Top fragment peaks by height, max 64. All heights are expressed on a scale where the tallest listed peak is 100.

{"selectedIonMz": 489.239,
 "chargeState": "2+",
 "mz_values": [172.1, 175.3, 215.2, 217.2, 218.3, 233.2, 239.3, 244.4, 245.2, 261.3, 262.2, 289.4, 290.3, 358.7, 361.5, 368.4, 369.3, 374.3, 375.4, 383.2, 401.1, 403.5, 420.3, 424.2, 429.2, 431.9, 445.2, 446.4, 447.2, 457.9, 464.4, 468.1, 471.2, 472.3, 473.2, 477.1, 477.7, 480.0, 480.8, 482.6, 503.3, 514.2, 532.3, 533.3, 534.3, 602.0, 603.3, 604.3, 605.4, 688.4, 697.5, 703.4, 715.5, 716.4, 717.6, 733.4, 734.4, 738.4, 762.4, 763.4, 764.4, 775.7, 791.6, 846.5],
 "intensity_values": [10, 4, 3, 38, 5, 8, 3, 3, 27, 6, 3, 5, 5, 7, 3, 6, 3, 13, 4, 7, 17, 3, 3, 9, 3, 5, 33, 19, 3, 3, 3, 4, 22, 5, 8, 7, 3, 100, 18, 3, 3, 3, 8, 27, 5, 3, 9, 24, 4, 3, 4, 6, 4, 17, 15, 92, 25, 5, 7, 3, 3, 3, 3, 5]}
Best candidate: MIEASGVDR
Confidence: 99%
PTMs: none | Matched intensity: 61% | Precursor neutral mass: 976.463 Da
Peak assignments:
ion	m/z
y1	175.3
a2	217.2
b2	245.2
b3	374.3
b3 isotope	375.4
b4	445.2
precursor-H2O 2+	480.0
b5-H2O	514.2
b5	532.3
y5	533.3
y5 isotope	534.3
y6	604.3
y6 isotope	605.4
b7	688.4
y7-H2O	715.5
y7-NH3	716.4
y7	733.4
y7 isotope	734.4
y8	846.5

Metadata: Organisms in this study: Bathymodiolus thermophilus and Bathymodiolus azoricus. Sample details: material: gill tissue. Enzymatic digestion was performed using trypsin. Fragment m/z values are accurate only to about 0.5.